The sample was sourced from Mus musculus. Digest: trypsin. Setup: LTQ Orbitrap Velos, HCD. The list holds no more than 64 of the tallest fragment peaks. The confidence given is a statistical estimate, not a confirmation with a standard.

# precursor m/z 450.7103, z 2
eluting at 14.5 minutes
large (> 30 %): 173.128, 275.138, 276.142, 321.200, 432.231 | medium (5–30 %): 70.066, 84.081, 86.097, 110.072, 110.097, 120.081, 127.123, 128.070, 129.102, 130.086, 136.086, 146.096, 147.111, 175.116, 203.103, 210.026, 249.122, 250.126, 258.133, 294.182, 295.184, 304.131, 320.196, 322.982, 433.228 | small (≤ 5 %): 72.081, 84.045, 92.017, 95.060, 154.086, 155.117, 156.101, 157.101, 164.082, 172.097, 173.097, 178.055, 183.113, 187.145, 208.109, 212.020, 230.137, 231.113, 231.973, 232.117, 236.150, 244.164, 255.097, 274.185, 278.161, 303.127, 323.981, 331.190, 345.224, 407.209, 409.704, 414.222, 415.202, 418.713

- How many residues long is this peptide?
  7 residues in total.

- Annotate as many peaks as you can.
  84.05 (imm E-H2O); 84.08 (imm K-NH3); 120.08 (imm F); 129.10 (y1-H2O); 130.09 (y1-NH3); 147.11 (y1); 276.14 (b2); 294.18 (y2); 418.71 (p-CH4SO²⁺)

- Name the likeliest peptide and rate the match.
  KM(ox)ESDFK
Reliability: fairly high

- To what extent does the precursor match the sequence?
  Calculation gives m/z 450.7102, hence an error of +0.2 ppm.